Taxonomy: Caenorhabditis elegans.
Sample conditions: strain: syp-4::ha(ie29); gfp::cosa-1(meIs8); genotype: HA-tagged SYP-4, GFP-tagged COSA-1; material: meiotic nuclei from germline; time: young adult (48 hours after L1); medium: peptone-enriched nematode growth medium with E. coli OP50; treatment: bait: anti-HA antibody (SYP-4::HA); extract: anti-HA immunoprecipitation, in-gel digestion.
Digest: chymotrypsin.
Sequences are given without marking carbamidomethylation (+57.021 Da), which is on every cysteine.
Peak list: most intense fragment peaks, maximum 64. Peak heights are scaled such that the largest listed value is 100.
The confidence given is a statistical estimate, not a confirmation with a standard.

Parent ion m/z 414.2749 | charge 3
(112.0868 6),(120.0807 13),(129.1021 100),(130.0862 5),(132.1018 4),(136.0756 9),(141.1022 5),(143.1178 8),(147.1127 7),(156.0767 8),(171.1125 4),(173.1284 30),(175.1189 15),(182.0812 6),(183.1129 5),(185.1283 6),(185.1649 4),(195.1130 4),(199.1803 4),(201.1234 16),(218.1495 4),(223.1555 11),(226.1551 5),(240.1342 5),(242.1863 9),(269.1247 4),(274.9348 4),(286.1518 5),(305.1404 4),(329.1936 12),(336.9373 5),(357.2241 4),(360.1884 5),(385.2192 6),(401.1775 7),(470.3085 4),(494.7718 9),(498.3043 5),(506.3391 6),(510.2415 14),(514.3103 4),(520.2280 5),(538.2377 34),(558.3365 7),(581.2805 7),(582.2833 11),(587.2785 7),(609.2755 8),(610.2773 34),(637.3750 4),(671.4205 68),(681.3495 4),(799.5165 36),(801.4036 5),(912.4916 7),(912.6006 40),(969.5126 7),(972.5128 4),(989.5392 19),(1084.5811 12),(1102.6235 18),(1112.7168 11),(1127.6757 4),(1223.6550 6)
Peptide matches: {"KTVLKPRKTGL": "99%"}
PTMs: none; Formula: C56H105N17O14; Error: +0.1 ppm; Matched intensity: 25%; Backbone bonds with an ion: 6 of 10; Taxon: Caenorhabditis elegans
Peak annotations: y1 +L at 132.10, y6 at 671.42, y7 +K at 799.52, y8 +L at 912.60, y9++ +V at 506.34, y10 +T at 1112.72, y2-H2O at 171.11, y4-NH3++ at 201.12, R-NH3 immonium at 112.09